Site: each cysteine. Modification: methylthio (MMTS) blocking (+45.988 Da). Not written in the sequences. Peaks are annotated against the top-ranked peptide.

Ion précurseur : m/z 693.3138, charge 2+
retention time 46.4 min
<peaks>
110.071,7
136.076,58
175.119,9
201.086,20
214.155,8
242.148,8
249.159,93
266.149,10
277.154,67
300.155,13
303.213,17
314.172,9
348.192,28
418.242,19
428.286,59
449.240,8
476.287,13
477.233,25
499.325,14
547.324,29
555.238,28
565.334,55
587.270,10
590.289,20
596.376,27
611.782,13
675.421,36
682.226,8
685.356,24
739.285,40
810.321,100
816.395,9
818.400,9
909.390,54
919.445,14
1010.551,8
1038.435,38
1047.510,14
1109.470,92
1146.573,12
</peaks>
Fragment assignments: 810.32 (y7) | 249.16 (a2) | 1109.47 (y10) | 277.15 (b2) | 136.08 (immonium Y) | 909.39 (y8) | 739.29 (y6) | 1038.44 (y9) | 555.24 (y10++) | 348.19 (b3) | 477.23 (b4) | 590.29 (y5) | 201.09 (internal AE) | 418.24 (y3) | 303.21 (y2) | 611.78 (y11++) | 300.16 (internal AEV) | 314.17 (internal LAE) | 449.24 (a4)
Leading candidate: YLAEVACGDDRK
Estimated probability: 99%
Modifications: only the fixed ones | Monoisotopic mass: 1384.6115 Da | Error: +1.1 ppm | Bonds covered: 9 of 11 | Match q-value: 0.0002 | Protein match: 14-3-3 protein theta (Ywhaq, P68255) | Position in protein: 128-139 | Taxon: Rattus norvegicus

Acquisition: Material from Rattus norvegicus was analysed. Recorded for this sample: strain: BXH6 recombinant inbred; material: liver; genotype: Tuft1 nonsense mutant. Digested with trypsin. Instrument = Orbitrap Exploris 480; fragmentation = HCD.